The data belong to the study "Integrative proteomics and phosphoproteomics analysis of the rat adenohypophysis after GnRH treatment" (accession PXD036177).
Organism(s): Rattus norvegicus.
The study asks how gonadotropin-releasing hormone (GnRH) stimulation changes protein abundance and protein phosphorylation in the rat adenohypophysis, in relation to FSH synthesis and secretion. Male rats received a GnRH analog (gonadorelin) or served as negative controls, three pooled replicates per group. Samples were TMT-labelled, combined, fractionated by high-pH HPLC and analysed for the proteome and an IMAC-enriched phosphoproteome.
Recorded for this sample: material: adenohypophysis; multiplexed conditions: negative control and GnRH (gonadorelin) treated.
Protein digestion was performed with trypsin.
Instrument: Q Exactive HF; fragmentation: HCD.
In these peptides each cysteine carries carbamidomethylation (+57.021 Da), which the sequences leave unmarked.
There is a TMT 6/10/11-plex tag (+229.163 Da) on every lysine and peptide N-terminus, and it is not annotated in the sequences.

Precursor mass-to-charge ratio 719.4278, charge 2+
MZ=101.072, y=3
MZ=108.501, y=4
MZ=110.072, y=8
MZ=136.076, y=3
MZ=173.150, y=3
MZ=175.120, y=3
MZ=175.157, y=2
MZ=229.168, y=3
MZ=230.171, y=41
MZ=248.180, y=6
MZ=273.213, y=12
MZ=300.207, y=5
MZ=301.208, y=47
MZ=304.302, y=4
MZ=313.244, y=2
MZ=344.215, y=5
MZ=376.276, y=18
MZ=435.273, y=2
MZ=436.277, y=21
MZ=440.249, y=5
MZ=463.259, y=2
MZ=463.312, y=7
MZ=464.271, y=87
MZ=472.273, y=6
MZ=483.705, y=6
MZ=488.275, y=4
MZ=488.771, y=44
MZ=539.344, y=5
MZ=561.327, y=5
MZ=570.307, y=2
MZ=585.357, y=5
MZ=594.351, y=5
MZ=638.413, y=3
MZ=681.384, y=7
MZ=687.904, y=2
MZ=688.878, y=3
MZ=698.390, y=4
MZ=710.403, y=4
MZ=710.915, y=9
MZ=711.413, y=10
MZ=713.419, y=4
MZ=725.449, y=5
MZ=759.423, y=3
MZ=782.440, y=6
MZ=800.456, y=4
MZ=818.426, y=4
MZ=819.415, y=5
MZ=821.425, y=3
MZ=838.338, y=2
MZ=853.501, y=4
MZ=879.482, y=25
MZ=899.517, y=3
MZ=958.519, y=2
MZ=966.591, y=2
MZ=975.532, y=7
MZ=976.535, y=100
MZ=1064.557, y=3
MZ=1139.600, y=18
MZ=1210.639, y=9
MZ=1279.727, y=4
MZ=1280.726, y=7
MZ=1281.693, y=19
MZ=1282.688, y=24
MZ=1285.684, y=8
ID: NQLQSVYK [0.90]
Modified residues: only the fixed ones | Molecular formula: C59[13C]8H110N14[15N]2O18 | Theoretical neutral mass: 1436.8393 Da | Precursor error: +1.2 ppm | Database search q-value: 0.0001 | Species: Rattus norvegicus | Neutral mass: 1436.841 Da | Stretches of unproven order: none
Fragment matches: 101.07 [imm Q], 136.08 [imm Y], 230.17 [intact tag], 344.22 [b1+], 376.28 [y1+], 472.27 [b2+], 539.34 [y2+], 585.36 [b3+], 638.41 [y3+], 710.92 [precursor-NH3++], 711.41 [precursor-NH3++ 13C], 713.42 [b4+], 725.45 [y4+], 782.44 [b5-H2O+], 800.46 [b5+], 853.50 [y5+], 899.52 [b6+], 966.59 [y6+]
Likely co-fragmented peptide: AYPPTSMSK, charge 2, m/z 720.40; its peaks: 463.31 [y2+], 464.27 [b2+], 561.33 [b3+], 594.35 [y3+], 681.38 [y4+], 879.48 [y6+], 976.54 [y7+], 1139.60 [y8+]